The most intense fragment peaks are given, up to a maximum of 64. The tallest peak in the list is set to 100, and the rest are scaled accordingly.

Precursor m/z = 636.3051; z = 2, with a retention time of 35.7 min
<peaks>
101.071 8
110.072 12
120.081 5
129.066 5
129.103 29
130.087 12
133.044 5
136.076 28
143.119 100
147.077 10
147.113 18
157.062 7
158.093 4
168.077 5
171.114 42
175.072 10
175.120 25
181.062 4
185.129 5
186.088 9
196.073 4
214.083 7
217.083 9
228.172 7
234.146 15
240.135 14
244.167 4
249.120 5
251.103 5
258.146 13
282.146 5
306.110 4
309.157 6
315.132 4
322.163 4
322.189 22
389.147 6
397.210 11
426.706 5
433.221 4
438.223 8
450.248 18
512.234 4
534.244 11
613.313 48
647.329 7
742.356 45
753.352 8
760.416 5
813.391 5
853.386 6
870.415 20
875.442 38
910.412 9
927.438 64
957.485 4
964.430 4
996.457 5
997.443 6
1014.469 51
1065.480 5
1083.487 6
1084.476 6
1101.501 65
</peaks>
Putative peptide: GLSSGQEYQFR (prob. 99%)
Molecular formula: C55H82N16O19
Intensity explained: 70%
From protein: Titin (TTN, Q8WZ42)
Position in protein: 25201-25211
Organism: Homo sapiens
Peak assignments: 101.071 imm. Q, 120.081 imm. F, 136.076 imm. Y, 143.119 a2, 147.077 internal-SS-CO, 157.062 internal-SS-H2O, 158.093 y1-NH3, 171.114 b2, 175.072 internal-SS, 175.120 y1, 186.088 internal-GQ, 240.135 b3-H2O, 258.146 b3, 315.132 internal-GQE, 322.189 y2, 426.706 y6-H2O^2, 433.221 y3-NH3, 450.248 y3, 613.313 y4, 742.356 y5, 853.386 y6-NH3, 870.415 y6, 910.412 y7-NH3, 927.438 y7, 996.457 y8-H2O, 997.443 y8-NH3, 1014.469 y8, 1083.487 y9-H2O, 1084.476 y9-NH3, 1101.501 y9

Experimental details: Sample organism: Homo sapiens. Sample conditions: clinical group: histologically normal; time: adult; material: heart; extract: basic reversed-phase peptide fractionation; method: basic reversed-phase fractionation, LTQ Orbitrap Velos; fraction: 19. Dissociation method: HCD.